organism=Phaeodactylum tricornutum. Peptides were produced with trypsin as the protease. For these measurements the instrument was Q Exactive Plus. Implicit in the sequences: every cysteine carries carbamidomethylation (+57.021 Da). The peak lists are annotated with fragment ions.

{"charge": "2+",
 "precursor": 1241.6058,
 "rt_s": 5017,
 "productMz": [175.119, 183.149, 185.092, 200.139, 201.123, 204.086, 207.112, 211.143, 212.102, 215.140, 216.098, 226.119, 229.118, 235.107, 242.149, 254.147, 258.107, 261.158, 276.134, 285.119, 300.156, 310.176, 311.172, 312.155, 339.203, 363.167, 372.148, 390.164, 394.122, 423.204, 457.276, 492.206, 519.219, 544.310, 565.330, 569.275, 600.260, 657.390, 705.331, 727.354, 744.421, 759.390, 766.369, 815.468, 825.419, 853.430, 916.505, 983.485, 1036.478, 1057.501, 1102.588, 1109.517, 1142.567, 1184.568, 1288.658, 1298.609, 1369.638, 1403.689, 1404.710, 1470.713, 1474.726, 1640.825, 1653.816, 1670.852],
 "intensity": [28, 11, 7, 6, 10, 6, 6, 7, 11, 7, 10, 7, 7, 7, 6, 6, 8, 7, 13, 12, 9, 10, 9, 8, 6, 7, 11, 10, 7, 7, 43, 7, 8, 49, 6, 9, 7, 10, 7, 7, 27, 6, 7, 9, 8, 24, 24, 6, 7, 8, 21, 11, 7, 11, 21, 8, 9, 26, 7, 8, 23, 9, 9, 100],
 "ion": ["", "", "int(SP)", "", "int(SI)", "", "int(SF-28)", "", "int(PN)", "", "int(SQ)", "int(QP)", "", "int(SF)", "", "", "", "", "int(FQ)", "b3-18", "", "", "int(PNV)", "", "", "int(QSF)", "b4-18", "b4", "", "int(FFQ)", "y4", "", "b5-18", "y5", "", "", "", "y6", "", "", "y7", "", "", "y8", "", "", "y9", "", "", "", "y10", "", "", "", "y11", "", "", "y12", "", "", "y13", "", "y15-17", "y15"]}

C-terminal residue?
K (lysine).

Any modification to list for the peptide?
No modification to report.

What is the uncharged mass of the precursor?
The expression (m/z − 1.00728) × 2 evaluates to 2481.197 Da.

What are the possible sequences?
SSQSFFQPVADWWTASISPNVK
How sure: 0.99